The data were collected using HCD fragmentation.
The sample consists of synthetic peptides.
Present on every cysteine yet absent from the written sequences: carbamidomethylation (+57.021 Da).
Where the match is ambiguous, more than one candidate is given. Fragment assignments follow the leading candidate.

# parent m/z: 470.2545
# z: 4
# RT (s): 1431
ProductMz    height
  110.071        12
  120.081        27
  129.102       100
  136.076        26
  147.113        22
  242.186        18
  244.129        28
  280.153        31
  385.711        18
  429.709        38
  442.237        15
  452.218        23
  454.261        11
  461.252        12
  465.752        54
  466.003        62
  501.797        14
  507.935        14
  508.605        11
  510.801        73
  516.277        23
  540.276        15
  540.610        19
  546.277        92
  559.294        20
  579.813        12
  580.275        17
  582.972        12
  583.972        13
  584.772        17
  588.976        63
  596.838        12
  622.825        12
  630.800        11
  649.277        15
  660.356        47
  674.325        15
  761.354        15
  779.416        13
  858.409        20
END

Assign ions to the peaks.
147.113 y1 | 559.294 y4 | 280.153 y4(2+) | 674.325 y5 | 761.354 y6 | 858.409 y7 | 429.709 y7(2+) | 507.935 y13(3+) | 546.277 y14(3+) | 588.976 y15(3+) | 242.186 b2 | 454.261 b8(2+) | 510.801 b9(2+) | 660.356 b12(2+) | 129.102 y1-H2O | 501.797 b9-H2O(2+) | 465.752 p-H2O(4+) | 244.129 internal-KD | 110.071 Imm-H | 120.081 Imm-F | 466.003 p-H2O(4+)+i

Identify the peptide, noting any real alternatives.
LKDGHRISLPSDFQHK
Conf.: 99%
Could also be: -